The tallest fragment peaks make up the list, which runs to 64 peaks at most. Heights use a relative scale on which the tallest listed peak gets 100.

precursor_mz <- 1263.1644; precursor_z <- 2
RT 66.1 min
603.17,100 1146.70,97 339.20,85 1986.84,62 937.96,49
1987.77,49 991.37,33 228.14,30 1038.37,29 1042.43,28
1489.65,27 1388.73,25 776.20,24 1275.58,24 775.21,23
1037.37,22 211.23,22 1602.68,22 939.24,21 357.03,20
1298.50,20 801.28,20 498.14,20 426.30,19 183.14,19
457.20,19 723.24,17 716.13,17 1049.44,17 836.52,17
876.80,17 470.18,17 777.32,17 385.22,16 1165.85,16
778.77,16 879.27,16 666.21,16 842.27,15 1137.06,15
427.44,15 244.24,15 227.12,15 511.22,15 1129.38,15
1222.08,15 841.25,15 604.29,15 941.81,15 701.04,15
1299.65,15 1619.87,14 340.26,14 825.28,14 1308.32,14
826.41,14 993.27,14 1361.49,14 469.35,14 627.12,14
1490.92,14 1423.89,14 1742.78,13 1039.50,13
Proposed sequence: SLPLQPGMVITIEPGIYIPEDDK
Assignment confidence: 0.90
Other candidates: nothing close
Mods: none; Molecular formula: C115H185N25O36S; Calculated mass: 2524.3135 Da; Precursor error: +0.3 ppm; Intensity explained: 35%; Bonds covered: 10 of 22; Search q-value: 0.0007; Source protein: Xaa-Pro aminopeptidase 3 (XPNPEP3, Q9NQH7); Position in protein: 439-461; Species: Homo sapiens; Precursor neutral mass: 2524.314 Da; Order not fixed by the main ion series: S1-Q5, P6-V9, G15-I16, P19-K23
Annotation:
603.17,100 [y5] 1146.70,97 [y10] 339.20,85 [?] 1986.84,62 [y18] 937.96,49 [?]
1987.77,49 [y18 13C] 991.37,33 [?] 228.14,30 [?] 1038.37,29 [?] 1042.43,28 [?]
1489.65,27 [y13] 1388.73,25 [y12] 776.20,24 [?] 1275.58,24 [y11] 775.21,23 [?]
1037.37,22 [?] 211.23,22 [?] 1602.68,22 [y14] 939.24,21 [?] 357.03,20 [?]
1298.50,20 [?] 801.28,20 [?] 498.14,20 [?] 426.30,19 [?] 183.14,19 [b2-H2O]
457.20,19 [?] 723.24,17 [?] 716.13,17 [y6] 1049.44,17 [y9] 836.52,17 [?]
876.80,17 [?] 470.18,17 [?] 777.32,17 [?] 385.22,16 [?] 1165.85,16 [?]
778.77,16 [?] 879.27,16 [y7] 666.21,16 [?] 842.27,15 [?] 1137.06,15 [?]
427.44,15 [?] 244.24,15 [?] 227.12,15 [?] 511.22,15 [a5] 1129.38,15 [y10-NH3]
1222.08,15 [?] 841.25,15 [?] 604.29,15 [y5 13C] 941.81,15 [?] 701.04,15 [?]
1299.65,15 [?] 1619.87,14 [?] 340.26,14 [?] 825.28,14 [?] 1308.32,14 [?]
826.41,14 [?] 993.27,14 [?] 1361.49,14 [?] 469.35,14 [?] 627.12,14 [?]
1490.92,14 [?] 1423.89,14 [?] 1742.78,13 [?] 1039.50,13 [?]

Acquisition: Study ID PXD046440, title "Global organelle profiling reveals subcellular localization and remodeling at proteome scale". Species listed for the study: Homo sapiens and Human coronavirus OC43. Sample details: strain: HEK293; material: cells. Enzyme used for proteolysis: trypsin. Run on Orbitrap Fusion Lumos, fragmented with HCD. Low-resolution MS/MS; allow 0.5 m/z on fragment masses.